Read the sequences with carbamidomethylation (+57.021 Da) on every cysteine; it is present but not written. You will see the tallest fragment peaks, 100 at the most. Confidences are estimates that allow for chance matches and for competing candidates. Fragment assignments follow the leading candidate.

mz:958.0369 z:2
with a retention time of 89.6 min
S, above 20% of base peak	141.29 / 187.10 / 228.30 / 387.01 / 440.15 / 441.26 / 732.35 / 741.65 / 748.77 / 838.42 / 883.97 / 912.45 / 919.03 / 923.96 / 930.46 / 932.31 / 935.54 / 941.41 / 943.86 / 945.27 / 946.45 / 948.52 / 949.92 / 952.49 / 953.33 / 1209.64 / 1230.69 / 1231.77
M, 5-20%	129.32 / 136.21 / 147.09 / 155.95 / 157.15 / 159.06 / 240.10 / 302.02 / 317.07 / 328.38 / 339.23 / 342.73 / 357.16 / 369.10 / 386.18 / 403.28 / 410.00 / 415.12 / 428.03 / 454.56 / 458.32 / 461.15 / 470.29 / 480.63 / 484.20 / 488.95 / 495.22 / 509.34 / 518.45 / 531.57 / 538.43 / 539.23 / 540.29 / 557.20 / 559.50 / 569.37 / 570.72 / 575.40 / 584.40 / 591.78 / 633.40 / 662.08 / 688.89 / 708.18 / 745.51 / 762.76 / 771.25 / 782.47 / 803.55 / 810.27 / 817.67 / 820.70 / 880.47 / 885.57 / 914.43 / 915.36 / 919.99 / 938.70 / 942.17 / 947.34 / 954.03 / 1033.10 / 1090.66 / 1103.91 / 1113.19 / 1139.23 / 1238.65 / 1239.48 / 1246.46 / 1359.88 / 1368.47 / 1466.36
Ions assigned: 159.06 [a2] | 187.10 [b2] | 240.10 [b3-H2O] | 369.10 [b4-H2O or y3-H2O] | 387.01 [b4 or y3] | 440.15 [b5-H2O] | 441.26 [b5-H2O 13C] | 458.32 [b5] | 539.23 [b6-H2O] | 557.20 [b6] | 782.47 [b8] | 949.92 [prec-NH3^2+] | 1230.69 [y11]
Peptide: SVAEAVQPNTSALFILVR 0.90
Elemental formula: C86H143N23O26
Monoisotopic mass: 1914.0575 Da
Precursor mass error: +0.9 ppm
Bonds covered: 5 of 17
Precursor neutral mass: 1914.059 Da
Order taken from the database: S1-V2, A3-A5, N9-R18

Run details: Derived from Methylorubrum extorquens PA1. Sample details: strain: PA1; material: bacterial cells; setting: in planta (Arabidopsis thaliana phyllosphere). Proteolytic enzyme: trypsin. Spectra were recorded on Orbitrap Fusion using HCD fragmentation. Fragment masses are of low resolution, good to about 0.5 m/z.